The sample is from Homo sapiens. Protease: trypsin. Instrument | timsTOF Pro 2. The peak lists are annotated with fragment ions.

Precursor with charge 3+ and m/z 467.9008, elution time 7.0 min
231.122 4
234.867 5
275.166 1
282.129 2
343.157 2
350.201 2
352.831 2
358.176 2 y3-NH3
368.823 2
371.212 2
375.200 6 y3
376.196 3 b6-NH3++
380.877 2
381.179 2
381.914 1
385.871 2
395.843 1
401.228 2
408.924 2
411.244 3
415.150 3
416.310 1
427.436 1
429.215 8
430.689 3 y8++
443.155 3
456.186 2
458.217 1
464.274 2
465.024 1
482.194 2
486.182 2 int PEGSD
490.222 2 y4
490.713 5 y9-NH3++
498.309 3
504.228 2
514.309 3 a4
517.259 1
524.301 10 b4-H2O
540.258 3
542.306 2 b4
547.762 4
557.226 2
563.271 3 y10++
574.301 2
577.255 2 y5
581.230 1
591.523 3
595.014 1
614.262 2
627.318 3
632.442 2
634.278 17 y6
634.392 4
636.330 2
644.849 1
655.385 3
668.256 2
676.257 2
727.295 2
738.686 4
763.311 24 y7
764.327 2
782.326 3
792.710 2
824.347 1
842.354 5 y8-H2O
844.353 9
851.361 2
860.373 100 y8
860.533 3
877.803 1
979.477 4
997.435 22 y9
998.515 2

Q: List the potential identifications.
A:
1) LYKHPEGSDAER	90%

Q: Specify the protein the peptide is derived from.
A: Protein-glutamine gamma-glutamyltransferase K (TGM1, P22735), residues 543 to 554.

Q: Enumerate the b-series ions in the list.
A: b4.